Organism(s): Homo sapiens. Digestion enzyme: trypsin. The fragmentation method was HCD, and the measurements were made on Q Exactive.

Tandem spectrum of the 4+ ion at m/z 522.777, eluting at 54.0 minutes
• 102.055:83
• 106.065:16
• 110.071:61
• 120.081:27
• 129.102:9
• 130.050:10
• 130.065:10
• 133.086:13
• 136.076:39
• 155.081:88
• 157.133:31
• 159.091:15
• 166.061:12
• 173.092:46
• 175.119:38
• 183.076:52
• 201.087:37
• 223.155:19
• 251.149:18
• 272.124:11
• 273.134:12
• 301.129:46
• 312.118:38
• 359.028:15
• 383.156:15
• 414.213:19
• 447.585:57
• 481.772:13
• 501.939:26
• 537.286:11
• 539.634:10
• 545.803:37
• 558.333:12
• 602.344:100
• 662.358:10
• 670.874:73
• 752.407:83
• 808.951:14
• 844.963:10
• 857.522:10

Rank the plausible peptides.
EAEAAIYHLQLFEELRR (prob. 99%)

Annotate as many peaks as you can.
602.344 = y9 2+, 102.055 = a1, 752.407 = y11 2+, 670.874 = y10 2+, 110.071 = H immonium, 447.585 = y10 3+, 183.076 = b2-H2O, 173.092 = a2, 301.129 = internal YH, 136.076 = Y immonium, 175.119 = y1, 312.118 = b3-H2O, 545.803 = y8 2+, 201.087 = b2, 120.081 = F immonium, 501.939 = y11 3+, 223.155 = internal HL-CO, 414.213 = internal IYH, 251.149 = internal HL, 383.156 = b4-H2O, 808.951 = y12 2+, 481.772 = y7 2+, 273.134 = internal YH-CO, 272.124 = internal AEA, 537.286 = y8-NH3 2+, 539.634 = y12 3+, 662.358 = y10-NH3 2+

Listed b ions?
b2.